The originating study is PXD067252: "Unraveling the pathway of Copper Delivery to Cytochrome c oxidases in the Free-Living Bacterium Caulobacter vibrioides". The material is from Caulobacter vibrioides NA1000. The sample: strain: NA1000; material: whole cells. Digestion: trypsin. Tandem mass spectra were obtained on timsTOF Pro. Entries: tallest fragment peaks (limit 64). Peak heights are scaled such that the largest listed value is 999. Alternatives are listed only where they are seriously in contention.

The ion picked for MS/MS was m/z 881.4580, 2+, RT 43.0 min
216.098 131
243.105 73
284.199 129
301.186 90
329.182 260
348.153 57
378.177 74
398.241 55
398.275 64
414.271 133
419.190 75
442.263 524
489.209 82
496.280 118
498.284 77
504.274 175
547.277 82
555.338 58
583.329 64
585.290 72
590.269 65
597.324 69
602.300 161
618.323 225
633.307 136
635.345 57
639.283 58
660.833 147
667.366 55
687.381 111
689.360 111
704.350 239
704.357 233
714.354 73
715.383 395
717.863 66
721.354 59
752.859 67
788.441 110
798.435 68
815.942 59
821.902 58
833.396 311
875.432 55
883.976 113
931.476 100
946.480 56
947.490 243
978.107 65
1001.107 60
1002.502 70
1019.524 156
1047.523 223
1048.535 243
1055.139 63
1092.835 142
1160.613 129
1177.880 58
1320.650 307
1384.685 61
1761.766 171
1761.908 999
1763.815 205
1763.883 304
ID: ASGLIC[Carbamidomethyl]LTLEAETIDR
Confidence in the match: 99%
Source protein: Multifunctional fusion protein (ribA, A0A0H3C6U2) | Protein positions: 50-65 | Measured neutral mass: 1760.901 Da | Stretches of unproven order: A1-G3, A11-E12, T13-R16
Identified fragments: 216.098 -> b3, 284.199 -> int. GLI, 301.186 -> a4, 329.182 -> b4, 414.271 -> a5, 442.263 -> b5, 504.274 -> y4, 602.300 -> b6, 660.833 -> y11²⁺, 687.381 -> a7, 704.357 -> y6, 715.383 -> b7, 833.396 -> y7, 946.480 -> y8, 1047.523 -> y9, 1048.535 -> y9 M+1, 1160.613 -> y10, 1320.650 -> y11, 1761.908 -> parent